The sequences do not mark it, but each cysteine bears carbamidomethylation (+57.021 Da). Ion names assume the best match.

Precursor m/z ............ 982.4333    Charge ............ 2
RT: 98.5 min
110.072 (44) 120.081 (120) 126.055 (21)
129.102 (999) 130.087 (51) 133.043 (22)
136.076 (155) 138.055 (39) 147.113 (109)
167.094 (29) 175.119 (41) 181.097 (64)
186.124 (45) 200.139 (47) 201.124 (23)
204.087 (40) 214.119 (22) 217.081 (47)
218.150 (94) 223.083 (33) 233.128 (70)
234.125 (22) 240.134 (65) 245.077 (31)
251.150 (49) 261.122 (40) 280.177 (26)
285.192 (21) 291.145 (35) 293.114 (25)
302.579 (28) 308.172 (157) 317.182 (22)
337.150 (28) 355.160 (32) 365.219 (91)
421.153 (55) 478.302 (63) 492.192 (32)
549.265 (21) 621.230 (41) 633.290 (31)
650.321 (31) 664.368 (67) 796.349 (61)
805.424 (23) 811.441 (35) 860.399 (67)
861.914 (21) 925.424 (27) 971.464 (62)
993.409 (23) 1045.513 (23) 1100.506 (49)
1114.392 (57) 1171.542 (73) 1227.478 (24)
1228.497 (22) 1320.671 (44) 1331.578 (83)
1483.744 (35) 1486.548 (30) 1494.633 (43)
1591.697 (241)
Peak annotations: 147.113 = y1 | 218.150 = y2 | 365.219 = y3 | 478.302 = y4 | 664.368 = y6 | 811.441 = y7 | 971.464 = y8 | 1100.506 = y9 | 1171.542 = y10 | 1331.578 = y11 | 1494.633 = y12 | 1591.697 = y13 | 796.349 = y13++ | 860.399 = y14++ | 245.077 = b2 | 633.290 = b5 | 993.409 = b8 | 1486.548 = b12 | 129.102 = y1-H2O | 130.087 = y1-NH3 | 200.139 = y2-H2O | 201.124 = y2-NH3 | 355.160 = b3-H2O | 217.081 = a2 | 233.128 = internal PY-CO | 261.122 = internal PY | 421.153 = internal PYC | 492.192 = internal PYCA | 621.230 = internal PYCAE | 120.081 = immonium F | 133.043 = immonium C(cam) | 136.076 = immonium Y
Peptide matches:
  DEKPYCAECFGELFAK: confident
PTMs: only the fixed ones
Formula: C87H126N20O28S2
Monoisotopic mass: 1962.8492 Da
Bonds covered: 13 of 15
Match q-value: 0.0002
Taxon: Tenebrio molitor
Order taken from the database: D1-E2, G11-E12

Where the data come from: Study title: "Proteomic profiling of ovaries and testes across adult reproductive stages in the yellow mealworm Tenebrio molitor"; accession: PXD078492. Sample species: Tenebrio molitor. The proteins were cleaved with trypsin. Fragment spectra were generated by HCD and measured on Q Exactive HF.